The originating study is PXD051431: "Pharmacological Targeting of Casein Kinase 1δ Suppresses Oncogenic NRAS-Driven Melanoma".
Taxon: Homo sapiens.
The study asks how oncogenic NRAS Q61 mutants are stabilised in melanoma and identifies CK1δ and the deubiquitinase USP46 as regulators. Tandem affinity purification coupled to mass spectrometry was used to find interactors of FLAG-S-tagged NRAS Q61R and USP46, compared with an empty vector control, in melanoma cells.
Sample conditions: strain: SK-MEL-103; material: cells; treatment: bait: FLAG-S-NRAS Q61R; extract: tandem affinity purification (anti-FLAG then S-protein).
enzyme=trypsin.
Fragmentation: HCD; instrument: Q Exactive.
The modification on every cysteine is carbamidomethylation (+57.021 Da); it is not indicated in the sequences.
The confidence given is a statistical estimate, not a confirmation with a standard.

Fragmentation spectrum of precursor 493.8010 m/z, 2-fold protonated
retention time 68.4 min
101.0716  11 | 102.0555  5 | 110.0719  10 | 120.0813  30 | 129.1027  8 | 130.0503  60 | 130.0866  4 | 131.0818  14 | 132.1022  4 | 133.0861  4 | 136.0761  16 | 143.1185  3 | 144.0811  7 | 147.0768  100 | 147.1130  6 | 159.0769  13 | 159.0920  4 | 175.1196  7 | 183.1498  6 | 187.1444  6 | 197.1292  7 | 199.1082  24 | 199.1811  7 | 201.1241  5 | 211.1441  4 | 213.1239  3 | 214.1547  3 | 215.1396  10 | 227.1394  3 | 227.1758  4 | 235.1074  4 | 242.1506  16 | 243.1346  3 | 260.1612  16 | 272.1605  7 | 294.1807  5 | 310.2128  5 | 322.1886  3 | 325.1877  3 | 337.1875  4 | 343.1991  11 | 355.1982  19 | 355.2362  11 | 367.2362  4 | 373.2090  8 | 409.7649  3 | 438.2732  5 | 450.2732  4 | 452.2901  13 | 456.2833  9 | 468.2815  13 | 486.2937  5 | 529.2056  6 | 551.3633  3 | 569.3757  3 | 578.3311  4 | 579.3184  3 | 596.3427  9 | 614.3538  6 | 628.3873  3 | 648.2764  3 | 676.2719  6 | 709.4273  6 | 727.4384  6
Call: SALTIQLIQ
Confidence: 0.99
Elemental formula: C44H79N11O14
Intensity explained: 62%
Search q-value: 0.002
Precursor neutral mass: 985.587 Da
Termini: one end was not made by the enzyme
Ions assigned: {"101.0716": "imm(Q)", "130.0503": "y1-NH3", "131.0818": "a2", "147.0768": "y1", "159.0769": "b2", "187.1444": "internal LT-CO", "197.1292": "internal LT-H2O", "199.1811": "internal LI-CO", "215.1396": "internal LT", "227.1758": "internal LI", "242.1506": "y2-H2O", "243.1346": "y2-NH3", "260.1612": "y2", "272.1605": "b3", "325.1877": "internal TIQ-H2O", "343.1991": "internal TIQ", "355.1982": "b4-H2O", "355.2362": "y3-H2O", "373.2090": "b4", "456.2833": "internal LTIQ", "468.2815": "b5-H2O", "486.2937": "b5", "596.3427": "b6-H2O", "614.3538": "b6", "709.4273": "b7-H2O", "727.4384": "b7"}